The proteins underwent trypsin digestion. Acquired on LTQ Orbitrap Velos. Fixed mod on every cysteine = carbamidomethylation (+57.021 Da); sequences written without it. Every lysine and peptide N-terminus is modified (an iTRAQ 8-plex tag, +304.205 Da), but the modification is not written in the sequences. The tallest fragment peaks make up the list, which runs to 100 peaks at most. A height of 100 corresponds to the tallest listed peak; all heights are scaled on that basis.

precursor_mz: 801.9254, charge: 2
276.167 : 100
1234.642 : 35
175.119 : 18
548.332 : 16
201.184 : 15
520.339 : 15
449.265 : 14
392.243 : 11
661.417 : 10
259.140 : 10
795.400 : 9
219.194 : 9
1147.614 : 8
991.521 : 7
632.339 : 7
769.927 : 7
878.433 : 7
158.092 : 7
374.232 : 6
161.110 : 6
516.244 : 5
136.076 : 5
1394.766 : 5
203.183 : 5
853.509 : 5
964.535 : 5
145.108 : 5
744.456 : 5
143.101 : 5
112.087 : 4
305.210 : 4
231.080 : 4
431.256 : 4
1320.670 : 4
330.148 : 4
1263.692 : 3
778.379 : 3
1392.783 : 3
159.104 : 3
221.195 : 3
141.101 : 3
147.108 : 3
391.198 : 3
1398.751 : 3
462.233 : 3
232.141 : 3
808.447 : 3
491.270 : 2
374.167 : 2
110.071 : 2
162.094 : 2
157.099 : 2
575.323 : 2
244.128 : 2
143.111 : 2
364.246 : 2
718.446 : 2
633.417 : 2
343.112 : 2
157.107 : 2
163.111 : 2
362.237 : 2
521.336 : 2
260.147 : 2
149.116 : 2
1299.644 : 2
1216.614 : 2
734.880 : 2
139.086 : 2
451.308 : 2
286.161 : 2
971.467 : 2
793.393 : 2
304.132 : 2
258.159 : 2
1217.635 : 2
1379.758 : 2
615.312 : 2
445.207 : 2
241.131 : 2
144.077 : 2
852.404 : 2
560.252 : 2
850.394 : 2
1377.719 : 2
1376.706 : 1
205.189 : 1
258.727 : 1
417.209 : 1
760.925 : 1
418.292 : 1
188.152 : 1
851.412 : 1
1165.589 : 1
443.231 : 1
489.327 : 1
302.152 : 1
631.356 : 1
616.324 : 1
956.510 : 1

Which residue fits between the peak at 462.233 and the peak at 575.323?
The interval measures 113.090 and matches leucine or isoleucine (L/I), residue mass 113.084.

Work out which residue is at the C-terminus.
Residue: arginine (R).

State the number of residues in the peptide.
Its length is 12 residues.

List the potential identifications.
SGVLM(+15.99)YGLADTR
Estimated confidence: confident

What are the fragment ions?
ion	m/z
immonium R-NH3	112.087
immonium Y	136.076
internal GV	157.099
y1-H2O+	157.107
y1-NH3+	158.092
y1+	175.119
y2-H2O+	258.159
y2-NH3+	259.140
y2+	276.167
cleaved tag	305.210
a1+	364.246
y3-NH3+	374.167
y3+	391.198
b1+	392.243
b2-H2O+	431.256
y4-NH3+	445.207
b2+	449.265
y4+	462.233
a3+	520.339
b3+	548.332
y5+	575.323
y6-NH3+	615.312
y6+	632.339
b4+	661.417
b5-CH4SO+	744.456
precursor-CH4SO++	769.927
y7-NH3+	778.379
y7+	795.400
b5+	808.447
y8-CH4SO+	878.433
b7-CH4SO+	964.535
y9-CH4SO+	991.521
y11-CH4SO+	1147.614
b10-CH4SO+	1263.692

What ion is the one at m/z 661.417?
For m/z 661.417, the assignment is b4+: the first 4 residues (SGVL), charge 1+.

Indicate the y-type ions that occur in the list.
y1, y2, y3, y4, y5, y6 and y7.

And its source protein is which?
Iron starvation induced protein (ISIP2A, B7FYL2), residues 315 to 326.

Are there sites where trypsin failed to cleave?
Count: 0.